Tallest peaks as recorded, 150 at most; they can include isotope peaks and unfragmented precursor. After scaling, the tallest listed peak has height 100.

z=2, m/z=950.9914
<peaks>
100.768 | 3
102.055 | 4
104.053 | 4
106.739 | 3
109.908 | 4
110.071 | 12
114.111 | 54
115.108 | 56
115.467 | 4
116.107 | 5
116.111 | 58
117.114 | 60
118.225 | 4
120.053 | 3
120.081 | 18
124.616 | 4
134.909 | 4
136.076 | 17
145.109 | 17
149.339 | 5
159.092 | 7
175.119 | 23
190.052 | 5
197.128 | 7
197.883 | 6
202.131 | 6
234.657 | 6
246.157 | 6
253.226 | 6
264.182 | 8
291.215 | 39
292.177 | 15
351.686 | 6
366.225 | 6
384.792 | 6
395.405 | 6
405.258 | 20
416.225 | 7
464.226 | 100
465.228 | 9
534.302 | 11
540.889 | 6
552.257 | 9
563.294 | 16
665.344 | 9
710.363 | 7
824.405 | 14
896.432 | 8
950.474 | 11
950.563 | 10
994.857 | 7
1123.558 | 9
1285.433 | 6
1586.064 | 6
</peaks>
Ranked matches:
- [iTRAQ4plex]-GFDVFNALDLMENK[iTRAQ4plex], almost certain, 99%
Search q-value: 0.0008
Precursor neutral mass: 1899.968 Da
Ion assignments: 291.22 y1, 405.26 y2, 534.30 y3, 665.34 y4, 202.13 b1, 464.23 b3, 563.29 b4, 710.36 b5, 824.41 b6, 1123.56 b9, 102.06 E immonium, 104.05 M immonium, 120.08 F immonium, 145.11 cleaved tag, 114.11 reporter, 115.11 reporter, 116.11 reporter, 116.11 reporter, 117.11 reporter, 465.23 b3 iso1

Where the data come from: The biological source of the sample is Mus musculus. Sample details: material: sperm; itraq mix: Cmtm4 knockout and wild type. The protease used was trypsin. The experiment used Q Exactive as its mass spectrometer.